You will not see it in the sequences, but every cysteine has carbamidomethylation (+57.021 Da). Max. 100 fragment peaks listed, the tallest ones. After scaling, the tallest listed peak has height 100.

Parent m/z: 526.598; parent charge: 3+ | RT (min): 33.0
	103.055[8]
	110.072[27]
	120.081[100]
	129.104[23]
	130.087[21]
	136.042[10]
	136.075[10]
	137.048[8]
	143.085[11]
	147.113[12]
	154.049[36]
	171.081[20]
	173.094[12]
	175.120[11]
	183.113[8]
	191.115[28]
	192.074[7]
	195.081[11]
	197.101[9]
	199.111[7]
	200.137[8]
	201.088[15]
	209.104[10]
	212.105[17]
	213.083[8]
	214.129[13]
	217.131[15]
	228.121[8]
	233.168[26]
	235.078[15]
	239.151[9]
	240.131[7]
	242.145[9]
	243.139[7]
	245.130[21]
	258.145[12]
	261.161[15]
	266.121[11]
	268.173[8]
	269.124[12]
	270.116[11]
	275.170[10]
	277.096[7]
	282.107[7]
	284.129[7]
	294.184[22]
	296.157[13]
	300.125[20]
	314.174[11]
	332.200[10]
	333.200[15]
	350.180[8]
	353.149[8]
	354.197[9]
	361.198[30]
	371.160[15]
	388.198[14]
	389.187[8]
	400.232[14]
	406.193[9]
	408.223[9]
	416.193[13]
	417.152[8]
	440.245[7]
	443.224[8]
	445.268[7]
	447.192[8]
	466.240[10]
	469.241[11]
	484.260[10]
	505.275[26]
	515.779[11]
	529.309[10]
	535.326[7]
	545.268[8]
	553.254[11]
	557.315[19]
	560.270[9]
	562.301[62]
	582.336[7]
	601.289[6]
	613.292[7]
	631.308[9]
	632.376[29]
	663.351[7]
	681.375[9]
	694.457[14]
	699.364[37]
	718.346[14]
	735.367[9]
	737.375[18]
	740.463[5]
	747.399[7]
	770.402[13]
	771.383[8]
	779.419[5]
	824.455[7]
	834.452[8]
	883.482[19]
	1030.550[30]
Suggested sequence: SM[Oxidation]EAIFLAHGPNFK (99%)
Modifications: oxidation on M2; Cleavages seen: 10 of 13; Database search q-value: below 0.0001; Source protein: Ectonucleotide pyrophosphatase/phosphodiesterase family member 3 (ENPP3, G1T7E8); Species: Oryctolagus cuniculus; Observed mass: 1576.772 Da; Stretches of unproven order: S1-M2, E3-I5
Annotation: 147.113 = y1; 294.184 = y2; 408.223 = y3; 505.275 = y4; 562.301 = y5; 699.364 = y6; 350.180 = y6 2+; 770.402 = y7; 883.482 = y8; 1030.550 = y9; 515.779 = y9 2+; 235.078 = b2; 129.104 = y1-H2O; 130.087 = y1-NH3; 545.268 = y5-NH3; 663.351 = y12-H2O 2+; 737.375 = y13-NH3 2+; 371.160 = b4-CH4SO; 417.152 = b4-H2O; 631.308 = b6-CH4SO; 269.124 = GPN internal; 314.174 = EAI internal; 332.200 = AIF internal; 416.193 = GPNF internal; 110.072 = imm(H); 120.081 = imm(F)

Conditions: Taxon: Oryctolagus cuniculus cuniculus. Experimental condition: strain: paternal line R; material: spermatozoa. Digestion of the proteins employed trypsin. Measurements were performed with TripleTOF 5600 as the instrument.